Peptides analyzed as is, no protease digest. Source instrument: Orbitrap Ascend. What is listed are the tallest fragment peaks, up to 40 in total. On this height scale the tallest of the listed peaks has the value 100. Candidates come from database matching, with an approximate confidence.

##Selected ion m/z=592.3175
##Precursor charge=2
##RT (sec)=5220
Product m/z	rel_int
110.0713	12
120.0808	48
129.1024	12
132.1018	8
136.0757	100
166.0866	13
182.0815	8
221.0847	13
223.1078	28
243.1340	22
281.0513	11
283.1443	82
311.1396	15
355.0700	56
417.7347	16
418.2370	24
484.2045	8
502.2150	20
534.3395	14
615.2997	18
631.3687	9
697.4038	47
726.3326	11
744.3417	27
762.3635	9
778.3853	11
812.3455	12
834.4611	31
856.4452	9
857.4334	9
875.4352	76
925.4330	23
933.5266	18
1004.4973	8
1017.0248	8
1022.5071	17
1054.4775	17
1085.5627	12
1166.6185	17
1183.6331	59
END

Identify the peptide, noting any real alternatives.
SYVHYVFRL, probability 99%

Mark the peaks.
imm H (110.0713) | imm F (120.0808) | y1 (132.1018) | imm Y (136.0757) | a2 (223.1078) | y6++ (417.7347) | y4 (534.3395) | y5 (697.4038) | y6 (834.4611) | y7 (933.5266) | precursor (1183.6331)
Probably co-isolated: YFDEKELEL/2 at m/z 593.29, with b2 (311.1396) | y5 (631.3687) | b6 (812.3455) | y7 (875.4352) | b7 (925.4330) | y8 (1022.5071) | b8 (1054.4775)